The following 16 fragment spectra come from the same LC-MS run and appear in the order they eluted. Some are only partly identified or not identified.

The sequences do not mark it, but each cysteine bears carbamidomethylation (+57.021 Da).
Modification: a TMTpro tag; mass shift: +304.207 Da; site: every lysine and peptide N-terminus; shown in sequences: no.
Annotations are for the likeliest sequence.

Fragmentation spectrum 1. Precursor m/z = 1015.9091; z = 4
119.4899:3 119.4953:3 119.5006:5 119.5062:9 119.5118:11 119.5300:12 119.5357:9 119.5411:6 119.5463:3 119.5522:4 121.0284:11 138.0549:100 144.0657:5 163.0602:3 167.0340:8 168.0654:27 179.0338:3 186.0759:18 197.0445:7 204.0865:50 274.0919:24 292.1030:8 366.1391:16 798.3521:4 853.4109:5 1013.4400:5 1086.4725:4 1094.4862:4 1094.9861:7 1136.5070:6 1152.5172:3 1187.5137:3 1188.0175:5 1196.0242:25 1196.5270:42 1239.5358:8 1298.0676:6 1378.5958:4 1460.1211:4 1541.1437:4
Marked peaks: 853.4109: y7, 1013.4400: y8, 1239.5358: y10, 138.0549: ox HexNAc fragment, 144.0657: ox HexNAc fragment, 168.0654: ox HexNAc-2H2O, 186.0759: ox HexNAc-H2O, 204.0865: ox HexNAc, 274.0919: ox NeuAc-H2O, 292.1030: ox NeuAc, 366.1391: ox HexHexNAc, 1094.4862: Y0++, 1196.0242: Y1++, 1378.5958: Y3++, 1094.9861: Y0++ iso1, 1196.5270: Y1++ iso1
Possible sequences:
1) GPN(+1872.65)CSEPECPGNCHLR | 90%
Modified residues: an N-glycan of composition HexNAc3Hex6NeuAc1 on N3
Cleavages seen: 3 of 15
From protein: Tenascin (TNC, P24821)

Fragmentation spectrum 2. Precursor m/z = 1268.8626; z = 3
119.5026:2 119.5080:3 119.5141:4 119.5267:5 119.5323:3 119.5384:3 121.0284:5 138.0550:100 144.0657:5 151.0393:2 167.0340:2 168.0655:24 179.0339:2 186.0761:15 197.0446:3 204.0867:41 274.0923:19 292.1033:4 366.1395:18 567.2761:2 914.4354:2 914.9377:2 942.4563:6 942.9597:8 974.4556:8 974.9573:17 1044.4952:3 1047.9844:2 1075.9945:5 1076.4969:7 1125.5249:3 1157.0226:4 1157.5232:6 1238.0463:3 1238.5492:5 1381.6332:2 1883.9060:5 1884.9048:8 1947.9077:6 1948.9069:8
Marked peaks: -
Possible sequences: not identified

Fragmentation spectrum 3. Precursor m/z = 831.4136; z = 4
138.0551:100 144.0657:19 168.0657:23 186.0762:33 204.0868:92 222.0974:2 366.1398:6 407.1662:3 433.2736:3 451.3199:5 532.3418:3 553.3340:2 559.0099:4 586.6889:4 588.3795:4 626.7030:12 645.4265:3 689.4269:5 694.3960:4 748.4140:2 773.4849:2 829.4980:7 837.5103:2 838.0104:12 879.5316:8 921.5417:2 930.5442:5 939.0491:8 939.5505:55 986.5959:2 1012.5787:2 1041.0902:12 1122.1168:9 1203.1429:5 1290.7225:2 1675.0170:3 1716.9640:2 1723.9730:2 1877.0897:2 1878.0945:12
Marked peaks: 451.3199: y1, 588.3795: y2, 689.4269: y3, 433.2736: b1, 532.3418: b2, 645.4265: b3, 773.4849: b4, 986.5959: b6, 1012.5787: y6-H2O, 138.0551: ox HexNAc fragment, 144.0657: ox HexNAc fragment, 168.0657: ox HexNAc-2H2O, 186.0762: ox HexNAc-H2O, 204.0868: ox HexNAc, 366.1398: ox HexHexNAc, 559.0099: Y0+++, 626.7030: Y1+++, 694.3960: Y2+++, 748.4140: Y3+++, 838.0104: Y0++, 939.5505: Y1++, 1041.0902: Y2++, 1122.1168: Y3++, 1203.1429: Y4++, 1675.0170: Y0, 1878.0945: Y1
Possible sequences:
1) QVIQN(+1647.61)VTHK | 90%
Modified residues: an N-glycan of composition HexNAc5Hex3Fuc1 on N5
Cleavages seen: 7 of 8
From protein: Target of Nesh-SH3 (ABI3BP, Q7Z7G0)

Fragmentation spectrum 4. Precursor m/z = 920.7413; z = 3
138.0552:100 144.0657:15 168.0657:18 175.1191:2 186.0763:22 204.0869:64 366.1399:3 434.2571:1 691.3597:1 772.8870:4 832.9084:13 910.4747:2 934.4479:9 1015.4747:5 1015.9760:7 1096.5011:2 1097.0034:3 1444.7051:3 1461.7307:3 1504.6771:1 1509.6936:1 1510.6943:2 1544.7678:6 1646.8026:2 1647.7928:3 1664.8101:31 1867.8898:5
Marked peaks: 175.1191: y1, 434.2571: b1, 691.3597: b3, 934.4479: b5-H2O, 138.0552: ox HexNAc fragment, 144.0657: ox HexNAc fragment, 168.0657: ox HexNAc-2H2O, 186.0763: ox HexNAc-H2O, 204.0869: ox HexNAc, 366.1399: ox HexHexNAc, 832.9084: Y1++, 1015.4747: Y3++, 1096.5011: Y4++, 1461.7307: Y0, 1664.8101: Y1, 1867.8898: Y2, 1015.9760: Y3++ iso1, 1097.0034: Y4++ iso1
Possible sequences:
1) EEQFN(+1298.48)STFR | 90%
Modified residues: an N-glycan of composition HexNAc4Hex3 on N5
Cleavages seen: 3 of 8
From protein: Immunoglobulin heavy constant gamma 2 (IGHG2, P01859)

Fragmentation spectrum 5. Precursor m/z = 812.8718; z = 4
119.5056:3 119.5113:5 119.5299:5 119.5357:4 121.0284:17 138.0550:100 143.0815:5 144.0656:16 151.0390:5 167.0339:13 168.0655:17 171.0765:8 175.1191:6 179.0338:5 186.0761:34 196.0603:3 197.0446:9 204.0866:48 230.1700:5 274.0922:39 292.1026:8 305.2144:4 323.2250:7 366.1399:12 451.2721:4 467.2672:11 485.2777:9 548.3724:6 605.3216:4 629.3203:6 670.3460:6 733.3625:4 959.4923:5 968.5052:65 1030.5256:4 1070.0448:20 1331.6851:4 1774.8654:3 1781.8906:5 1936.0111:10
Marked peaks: -
Possible sequences: no peptide assigned

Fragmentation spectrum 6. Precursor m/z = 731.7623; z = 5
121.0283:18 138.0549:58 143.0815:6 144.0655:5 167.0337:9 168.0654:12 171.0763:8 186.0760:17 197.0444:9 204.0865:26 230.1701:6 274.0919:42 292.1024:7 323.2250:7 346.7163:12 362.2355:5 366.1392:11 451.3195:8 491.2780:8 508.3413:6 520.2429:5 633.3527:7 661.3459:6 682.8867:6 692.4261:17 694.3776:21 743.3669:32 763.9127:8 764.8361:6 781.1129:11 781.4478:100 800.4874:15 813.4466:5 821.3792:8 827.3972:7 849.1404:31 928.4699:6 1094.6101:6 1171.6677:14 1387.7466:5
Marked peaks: -
Possible sequences: none found

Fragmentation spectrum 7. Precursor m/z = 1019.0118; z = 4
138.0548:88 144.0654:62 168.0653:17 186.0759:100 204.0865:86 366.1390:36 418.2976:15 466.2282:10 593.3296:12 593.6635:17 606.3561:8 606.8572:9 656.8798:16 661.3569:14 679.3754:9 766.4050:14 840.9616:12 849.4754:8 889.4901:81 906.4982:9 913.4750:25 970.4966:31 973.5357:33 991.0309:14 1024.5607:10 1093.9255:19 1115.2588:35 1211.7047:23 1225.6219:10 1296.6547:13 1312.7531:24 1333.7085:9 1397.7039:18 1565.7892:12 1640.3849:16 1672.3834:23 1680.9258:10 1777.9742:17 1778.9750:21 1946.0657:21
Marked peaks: -
Possible sequences: none found

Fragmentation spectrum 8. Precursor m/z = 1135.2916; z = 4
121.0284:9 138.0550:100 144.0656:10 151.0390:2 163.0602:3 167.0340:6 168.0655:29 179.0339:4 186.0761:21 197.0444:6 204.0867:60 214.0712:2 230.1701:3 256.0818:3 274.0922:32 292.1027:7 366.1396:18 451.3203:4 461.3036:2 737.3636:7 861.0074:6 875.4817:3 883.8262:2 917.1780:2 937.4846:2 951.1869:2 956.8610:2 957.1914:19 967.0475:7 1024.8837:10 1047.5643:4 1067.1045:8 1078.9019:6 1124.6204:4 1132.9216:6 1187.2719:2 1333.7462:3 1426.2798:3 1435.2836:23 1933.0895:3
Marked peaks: -
Possible sequences: no confident match

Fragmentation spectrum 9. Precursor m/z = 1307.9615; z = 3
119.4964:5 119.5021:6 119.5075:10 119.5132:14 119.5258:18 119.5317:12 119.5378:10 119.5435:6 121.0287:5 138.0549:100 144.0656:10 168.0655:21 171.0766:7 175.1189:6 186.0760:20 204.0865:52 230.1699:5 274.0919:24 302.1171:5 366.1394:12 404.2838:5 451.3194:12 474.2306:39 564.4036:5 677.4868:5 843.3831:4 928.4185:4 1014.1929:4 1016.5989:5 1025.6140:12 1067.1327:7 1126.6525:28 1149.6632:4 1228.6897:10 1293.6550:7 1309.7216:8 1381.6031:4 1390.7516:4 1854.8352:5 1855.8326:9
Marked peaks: -
Possible sequences: unidentified

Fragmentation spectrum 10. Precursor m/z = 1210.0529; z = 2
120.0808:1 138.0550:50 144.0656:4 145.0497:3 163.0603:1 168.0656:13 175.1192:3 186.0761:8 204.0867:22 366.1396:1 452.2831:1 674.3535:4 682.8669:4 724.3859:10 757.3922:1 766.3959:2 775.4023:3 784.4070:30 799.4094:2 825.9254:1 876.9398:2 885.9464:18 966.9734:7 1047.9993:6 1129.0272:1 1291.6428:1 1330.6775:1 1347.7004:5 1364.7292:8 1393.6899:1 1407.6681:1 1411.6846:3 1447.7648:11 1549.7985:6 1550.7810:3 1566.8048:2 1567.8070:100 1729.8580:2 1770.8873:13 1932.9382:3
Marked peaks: 175.1192: y1, 799.4094: y7, 452.2831: b1, 724.3859: y6-H2O, 138.0550: ox HexNAc fragment, 144.0656: ox HexNAc fragment, 168.0656: ox HexNAc-2H2O, 186.0761: ox HexNAc-H2O, 204.0867: ox HexNAc, 366.1396: ox HexHexNAc, 682.8669: Y0++, 784.4070: Y1++, 885.9464: Y2++, 966.9734: Y3++, 1047.9993: Y4++, 1129.0272: Y5++, 1364.7292: Y0, 1567.8070: Y1, 1770.8873: Y2, 1932.9382: Y3, 120.0808: immonium F
Possible sequences:
1) FN(+1054.37)GSVSFFR | 90%
Modified residues: an N-glycan of composition HexNAc2Hex4 on N2
Cleavages seen: 3 of 8
From protein: Microfibril-associated glycoprotein 4 (MFAP4, P55083)

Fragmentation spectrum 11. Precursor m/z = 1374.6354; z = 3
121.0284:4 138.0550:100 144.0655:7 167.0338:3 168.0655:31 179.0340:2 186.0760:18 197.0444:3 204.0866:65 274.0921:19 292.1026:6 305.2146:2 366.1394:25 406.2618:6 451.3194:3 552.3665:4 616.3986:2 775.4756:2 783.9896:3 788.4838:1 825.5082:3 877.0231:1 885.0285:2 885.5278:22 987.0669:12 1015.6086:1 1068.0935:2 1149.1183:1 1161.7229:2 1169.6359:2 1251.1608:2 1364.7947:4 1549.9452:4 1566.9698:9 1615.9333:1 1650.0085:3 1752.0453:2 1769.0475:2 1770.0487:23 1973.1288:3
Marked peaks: 451.3194: y1, 552.3665: y2, 1161.7229: y8, 406.2618: b1, 616.3986: b3, 788.4838: b5, 1015.6086: b7, 138.0550: ox HexNAc fragment, 144.0655: ox HexNAc fragment, 168.0655: ox HexNAc-2H2O, 186.0760: ox HexNAc-H2O, 204.0866: ox HexNAc, 274.0921: ox NeuAc-H2O, 292.1026: ox NeuAc, 366.1394: ox HexHexNAc, 783.9896: Y0++, 885.5278: Y1++, 987.0669: Y2++, 1068.0935: Y3++, 1149.1183: Y4++, 1566.9698: Y0, 1770.0487: Y1, 1973.1288: Y2, 305.2146: intact tag
Possible sequences:
1) TPLTANITK carrying about 2555 Da of N-glycan of unsettled composition | 90%

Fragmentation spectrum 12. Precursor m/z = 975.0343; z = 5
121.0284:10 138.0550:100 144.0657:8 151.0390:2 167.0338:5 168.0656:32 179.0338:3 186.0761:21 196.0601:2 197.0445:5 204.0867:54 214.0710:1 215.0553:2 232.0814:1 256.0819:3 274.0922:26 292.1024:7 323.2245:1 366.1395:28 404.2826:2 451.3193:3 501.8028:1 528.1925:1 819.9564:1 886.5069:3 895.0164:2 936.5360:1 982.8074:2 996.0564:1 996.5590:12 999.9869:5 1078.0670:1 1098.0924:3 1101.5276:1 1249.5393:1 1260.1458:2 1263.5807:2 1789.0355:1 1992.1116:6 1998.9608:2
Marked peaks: 451.3193: y1, 404.2826: b1, 138.0550: ox HexNAc fragment, 144.0657: ox HexNAc fragment, 168.0656: ox HexNAc-2H2O, 186.0761: ox HexNAc-H2O, 204.0867: ox HexNAc, 274.0922: ox NeuAc-H2O, 292.1024: ox NeuAc, 366.1395: ox HexHexNAc, 528.1925: ox Hex2HexNAc, 895.0164: Y0++, 996.5590: Y1++, 1098.0924: Y2++, 1260.1458: Y4++, 1789.0355: Y0, 1992.1116: Y1
Possible sequences:
1) VGLVAYSNETK plus an N-glycan near 3082 Da; its composition is open | 90%

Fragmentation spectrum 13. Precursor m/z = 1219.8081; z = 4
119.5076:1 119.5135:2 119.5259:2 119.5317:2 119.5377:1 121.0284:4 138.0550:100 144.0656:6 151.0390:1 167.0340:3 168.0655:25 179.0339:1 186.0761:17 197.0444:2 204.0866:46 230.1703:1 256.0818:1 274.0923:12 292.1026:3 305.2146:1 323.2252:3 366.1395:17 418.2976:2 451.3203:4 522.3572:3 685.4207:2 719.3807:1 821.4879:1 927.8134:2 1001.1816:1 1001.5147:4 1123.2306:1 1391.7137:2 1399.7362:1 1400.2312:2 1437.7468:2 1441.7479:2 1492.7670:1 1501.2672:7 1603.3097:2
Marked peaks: 451.3203: y1, 522.3572: y2, 685.4207: y3, 1437.7468: b9, 719.3807: b9++, 138.0550: ox HexNAc fragment, 144.0656: ox HexNAc fragment, 168.0655: ox HexNAc-2H2O, 186.0761: ox HexNAc-H2O, 204.0866: ox HexNAc, 274.0923: ox NeuAc-H2O, 292.1026: ox NeuAc, 366.1395: ox HexHexNAc, 1001.1816: Y1+++, 1399.7362: Y0++, 1501.2672: Y1++, 305.2146: intact tag, 1001.5147: Y1+++ iso1, 1400.2312: Y0++ iso1
Possible sequences:
1) YELRVDLEDFEN(+2075.73)NTAYAK isolated at M+2 | 90%
Modified residues: an N-glycan of composition HexNAc4Hex6NeuAc1 on N12
Cleavages seen: 4 of 17
From protein: Microfibril-associated glycoprotein 4 (MFAP4, P55083)

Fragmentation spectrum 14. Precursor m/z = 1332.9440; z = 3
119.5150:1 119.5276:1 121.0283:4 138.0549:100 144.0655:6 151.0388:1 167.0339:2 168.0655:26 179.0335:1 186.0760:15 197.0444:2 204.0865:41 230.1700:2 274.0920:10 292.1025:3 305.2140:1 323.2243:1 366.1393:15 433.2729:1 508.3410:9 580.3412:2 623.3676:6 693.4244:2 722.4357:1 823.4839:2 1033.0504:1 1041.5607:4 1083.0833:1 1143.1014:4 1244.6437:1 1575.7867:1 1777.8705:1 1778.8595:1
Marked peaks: 508.3410: y2, 623.3676: y3, 722.4357: y4, 823.4839: y5, 433.2729: b2, 580.3412: b3, 693.4244: b4, 1041.5607: b7, 138.0549: ox HexNAc fragment, 144.0655: ox HexNAc fragment, 168.0655: ox HexNAc-2H2O, 186.0760: ox HexNAc-H2O, 204.0865: ox HexNAc, 274.0920: ox NeuAc-H2O, 292.1025: ox NeuAc, 366.1393: ox HexHexNAc, 1143.1014: Y1++, 1244.6437: Y2++, 305.2140: intact tag
Possible sequences:
1) GAFISN(+1913.68)FSMTVDGK isolated at M+1 | 90%
Modified residues: an N-glycan of composition HexNAc4Hex5NeuAc1 on N6
Cleavages seen: 8 of 13
From protein: Inter-alpha-trypsin inhibitor heavy chain H2 (ITIH2, P19823)

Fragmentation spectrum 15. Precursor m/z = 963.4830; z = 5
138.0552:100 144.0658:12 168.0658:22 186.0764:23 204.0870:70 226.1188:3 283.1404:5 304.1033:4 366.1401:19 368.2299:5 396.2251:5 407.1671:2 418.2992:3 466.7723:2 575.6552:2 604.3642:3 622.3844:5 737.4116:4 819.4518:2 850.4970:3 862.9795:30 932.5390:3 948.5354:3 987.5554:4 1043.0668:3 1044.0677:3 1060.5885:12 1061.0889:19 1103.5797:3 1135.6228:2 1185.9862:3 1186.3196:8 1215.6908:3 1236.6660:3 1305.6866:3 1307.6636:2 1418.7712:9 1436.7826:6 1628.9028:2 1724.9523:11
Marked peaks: -
Possible sequences: unassigned

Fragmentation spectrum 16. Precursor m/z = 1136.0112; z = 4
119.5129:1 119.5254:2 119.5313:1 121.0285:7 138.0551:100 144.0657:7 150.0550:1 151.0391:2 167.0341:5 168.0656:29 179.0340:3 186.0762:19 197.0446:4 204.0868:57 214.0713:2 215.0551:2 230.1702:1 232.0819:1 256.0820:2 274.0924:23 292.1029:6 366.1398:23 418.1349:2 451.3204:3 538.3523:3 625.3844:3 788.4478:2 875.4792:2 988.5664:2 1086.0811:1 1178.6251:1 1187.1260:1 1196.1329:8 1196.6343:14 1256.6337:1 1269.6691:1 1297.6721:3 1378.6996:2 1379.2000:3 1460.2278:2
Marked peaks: 451.3204: y1, 538.3523: y2, 625.3844: y3, 788.4478: y4, 875.4792: y5, 988.5664: y6, 138.0551: ox HexNAc fragment, 144.0657: ox HexNAc fragment, 168.0656: ox HexNAc-2H2O, 186.0762: ox HexNAc-H2O, 204.0868: ox HexNAc, 366.1398: ox HexHexNAc, 1196.1329: Y1++, 1297.6721: Y2++, 1378.6996: Y3++, 1196.6343: Y1++ iso1, 1379.2000: Y3++ iso1
Possible sequences:
1) NETYQLFLSYSSK carrying about 2353 Da of N-glycan of unsettled composition | 90%

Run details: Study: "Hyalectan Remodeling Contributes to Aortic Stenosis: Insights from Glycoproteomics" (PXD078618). The specimen is from Homo sapiens. Glycoproteomic profiling of human aortic valve leaflets to study extracellular matrix and proteoglycan (hyalectan) remodeling in calcific aortic valve disease. Control valves from transplant donors were compared with noncalcified and calcified regions of diseased valves, multiplexed by TMTpro labelling with a pooled reference channel. Experimental condition: material: aortic valve leaflet; extract: guanidine HCl extract, glycopeptide enriched (HILIC-Z); multiplexed groups: control valve, noncalcified and calcified regions of diseased valve, pooled reference. Proteolysis was carried out with trypsin. Setup: Orbitrap Ascend, HCD.